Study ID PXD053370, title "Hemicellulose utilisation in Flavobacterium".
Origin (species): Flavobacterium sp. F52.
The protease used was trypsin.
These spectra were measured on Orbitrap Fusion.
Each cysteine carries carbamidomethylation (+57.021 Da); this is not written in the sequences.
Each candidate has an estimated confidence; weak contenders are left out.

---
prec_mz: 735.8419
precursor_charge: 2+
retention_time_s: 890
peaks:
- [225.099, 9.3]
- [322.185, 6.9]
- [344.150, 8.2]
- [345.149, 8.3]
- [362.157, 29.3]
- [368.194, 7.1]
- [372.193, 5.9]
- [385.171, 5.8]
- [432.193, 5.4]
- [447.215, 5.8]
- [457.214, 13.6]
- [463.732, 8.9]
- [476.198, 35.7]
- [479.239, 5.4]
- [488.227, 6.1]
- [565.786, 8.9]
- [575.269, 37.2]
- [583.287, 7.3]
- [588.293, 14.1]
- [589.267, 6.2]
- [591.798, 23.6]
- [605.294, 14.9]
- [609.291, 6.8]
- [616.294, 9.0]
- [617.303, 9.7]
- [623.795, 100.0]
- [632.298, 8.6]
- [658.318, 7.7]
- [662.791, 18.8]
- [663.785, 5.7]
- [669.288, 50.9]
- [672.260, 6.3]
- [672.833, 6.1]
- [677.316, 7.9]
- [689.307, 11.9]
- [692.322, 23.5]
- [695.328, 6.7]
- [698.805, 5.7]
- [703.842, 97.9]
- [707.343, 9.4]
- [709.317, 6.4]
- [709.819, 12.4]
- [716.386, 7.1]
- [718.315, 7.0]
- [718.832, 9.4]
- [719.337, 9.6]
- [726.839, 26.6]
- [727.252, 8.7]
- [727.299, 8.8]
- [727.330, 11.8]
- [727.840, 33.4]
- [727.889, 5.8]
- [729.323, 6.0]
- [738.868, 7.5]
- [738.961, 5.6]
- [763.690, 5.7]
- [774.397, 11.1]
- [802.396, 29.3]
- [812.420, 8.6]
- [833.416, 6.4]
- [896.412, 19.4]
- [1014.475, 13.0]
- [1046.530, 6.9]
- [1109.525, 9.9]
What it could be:
1) SHHNVGGLPDYM[Oxidation]K - firm
Modified residues: oxidation on M12
Elemental formula: C63H95N19O20S
Bond coverage: 11 of 12
From protein: GMP synthase [glutamine-hydrolyzing] (guaA, A0A1G5E7M4)
Order not fixed by the main ion series: P9-D10
Peaks accounted for: [(457.214, "y3 +YM[Oxidation]K"), (669.288, "y5 +PD"), (896.412, "y8 +GGL"), (1109.525, "y10 +NV"), (623.795, "y11^2+ +H"), (692.322, "y12^2+ +H"), (225.099, "b2 +SH"), (362.157, "b3 +H"), (476.198, "b4 +N"), (575.269, "b5 +V"), (632.298, "b6 +G"), (689.307, "b7 +G"), (802.396, "b8 +L"), (1014.475, "b10 +PD"), (589.267, "b11^2+ +Y"), (662.791, "b12^2+ +M[Oxidation]"), (605.294, "y5-CH4SO"), (591.798, "y11-CH4SO^2+"), (344.150, "b3-H2O"), (774.397, "a8"), (703.842, "parent-CH4SO^2+"), (726.839, "parent-H2O^2+"), (727.330, "parent-NH3^2+")]